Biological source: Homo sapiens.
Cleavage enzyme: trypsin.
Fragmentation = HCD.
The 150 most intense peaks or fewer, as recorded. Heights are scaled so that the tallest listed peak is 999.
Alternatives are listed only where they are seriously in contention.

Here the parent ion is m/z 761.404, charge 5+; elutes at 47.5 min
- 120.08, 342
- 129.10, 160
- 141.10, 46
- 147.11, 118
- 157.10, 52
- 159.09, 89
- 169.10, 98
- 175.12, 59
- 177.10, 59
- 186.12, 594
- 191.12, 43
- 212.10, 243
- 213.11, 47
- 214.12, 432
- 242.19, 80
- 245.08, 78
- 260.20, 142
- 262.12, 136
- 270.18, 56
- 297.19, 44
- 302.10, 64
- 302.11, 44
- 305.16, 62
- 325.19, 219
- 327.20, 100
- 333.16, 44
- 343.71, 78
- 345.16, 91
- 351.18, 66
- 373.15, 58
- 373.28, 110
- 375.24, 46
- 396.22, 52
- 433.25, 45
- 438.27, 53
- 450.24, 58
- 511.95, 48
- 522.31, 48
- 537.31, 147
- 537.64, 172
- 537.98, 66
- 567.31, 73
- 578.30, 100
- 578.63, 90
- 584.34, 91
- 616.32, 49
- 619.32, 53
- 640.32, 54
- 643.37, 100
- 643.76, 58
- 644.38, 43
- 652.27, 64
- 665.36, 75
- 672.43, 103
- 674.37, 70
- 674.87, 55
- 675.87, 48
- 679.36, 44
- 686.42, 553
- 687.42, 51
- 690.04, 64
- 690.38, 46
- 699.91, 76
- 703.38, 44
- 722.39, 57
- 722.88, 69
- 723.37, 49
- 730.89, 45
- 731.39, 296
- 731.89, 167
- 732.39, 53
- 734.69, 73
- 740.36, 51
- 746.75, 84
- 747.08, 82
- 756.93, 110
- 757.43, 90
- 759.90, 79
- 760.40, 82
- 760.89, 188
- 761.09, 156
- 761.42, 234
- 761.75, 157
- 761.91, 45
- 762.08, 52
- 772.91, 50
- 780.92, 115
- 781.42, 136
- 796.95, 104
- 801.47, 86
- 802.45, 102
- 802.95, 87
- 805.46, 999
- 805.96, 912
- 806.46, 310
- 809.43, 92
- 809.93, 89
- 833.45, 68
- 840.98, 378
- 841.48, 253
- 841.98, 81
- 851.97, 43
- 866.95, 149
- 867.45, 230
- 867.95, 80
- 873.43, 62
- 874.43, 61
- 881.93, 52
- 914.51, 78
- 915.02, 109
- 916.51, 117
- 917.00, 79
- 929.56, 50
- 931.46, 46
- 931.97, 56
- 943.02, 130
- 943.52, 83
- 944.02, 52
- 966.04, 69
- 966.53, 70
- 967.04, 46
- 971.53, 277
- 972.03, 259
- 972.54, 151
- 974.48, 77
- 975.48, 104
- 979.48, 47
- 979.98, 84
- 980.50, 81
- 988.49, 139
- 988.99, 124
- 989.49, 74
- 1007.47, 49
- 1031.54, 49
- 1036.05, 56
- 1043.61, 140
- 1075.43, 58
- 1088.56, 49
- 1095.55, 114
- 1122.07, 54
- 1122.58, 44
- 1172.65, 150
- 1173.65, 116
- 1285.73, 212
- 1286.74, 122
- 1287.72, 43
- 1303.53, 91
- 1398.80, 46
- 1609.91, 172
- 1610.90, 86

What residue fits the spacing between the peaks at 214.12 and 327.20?
Gap: 113.08 | Match: leucine or isoleucine (L/I) | Residue mass: 113.08

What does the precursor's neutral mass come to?
In daltons, 3801.984, from (m/z − 1.00728) × 5.

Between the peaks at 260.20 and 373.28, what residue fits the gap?
Gap 113.08: leucine or isoleucine (L/I), residue mass 113.08.

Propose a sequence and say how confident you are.
NVIKEKYGKDATNVGDEGGFAPNILENKEGLELLK, 0.99

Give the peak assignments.
147.11 -> y1 | 260.20 -> y2 | 373.28 -> y3 | 672.43 -> y6 | 801.47 -> y7 | 929.56 -> y8 | 1043.61 -> y9 | 522.31 -> y9++ | 1172.65 -> y10 | 1285.73 -> y11 | 643.37 -> y11++ | 699.91 -> y12++ | 756.93 -> y13++ | 1609.91 -> y14 | 805.46 -> y14++ | 537.31 -> y14+++ | 840.98 -> y15++ | 914.51 -> y16++ | 943.02 -> y17++ | 971.53 -> y18++ | 1036.05 -> y19++ | 1122.07 -> y21++ | 214.12 -> b2 | 327.20 -> b3 | 584.34 -> b5 | 674.37 -> b12++ | 731.39 -> b13++ | 780.92 -> b14++ | 809.43 -> b15++ | 866.95 -> b16++ | 578.30 -> b16+++ | 931.46 -> b17++ | 640.32 -> b18+++ | 988.49 -> b19++ | 129.10 -> y1-H2O | 242.19 -> y2-H2O | 796.95 -> y14-NH3++ | 438.27 -> b4-NH3 | 567.31 -> b5-NH3 | 665.36 -> b12-H2O++ | 722.39 -> b13-H2O++ | 722.88 -> b13-NH3++ | 979.48 -> b19-H2O++ | 979.98 -> b19-NH3++ | 186.12 -> a2 | 141.10 -> internal AP-CO | 157.10 -> internal VG | 169.10 -> internal AP | 212.10 -> internal PN | 245.08 -> internal DE | 262.12 -> internal GGF | 302.10 -> internal GDE | 325.19 -> internal PNI | 333.16 -> internal GGFA | 396.22 -> internal APNI | 120.08 -> imm. F | 213.11 -> internal PN iso1 | 537.64 -> y14+++ iso1 | 537.98 -> y14+++ iso2 | 578.63 -> b16+++ iso1 | 674.87 -> b12++ iso1 | 731.89 -> b13++ iso1 | 732.39 -> b13++ iso2 | 757.43 -> y13++ iso1 | 781.42 -> b14++ iso1 | 805.96 -> y14++ iso1 | 806.46 -> y14++ iso2 | 809.93 -> b15++ iso1 | 841.48 -> y15++ iso1 | 841.98 -> y15++ iso2 | 867.45 -> b16++ iso1 | 867.95 -> b16++ iso2 | 915.02 -> y16++ iso1 | 931.97 -> b17++ iso1 | 943.52 -> y17++ iso1 | 944.02 -> y17++ iso2 | 972.03 -> y18++ iso1 | 972.54 -> y18++ iso2 | 988.99 -> b19++ iso1 | 989.49 -> b19++ iso2 | 1122.58 -> y21++ iso1 | 1173.65 -> y10 iso1 | 1286.74 -> y11 iso1

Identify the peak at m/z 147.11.
m/z 147.11: y1, the last residue (K), charge 1+.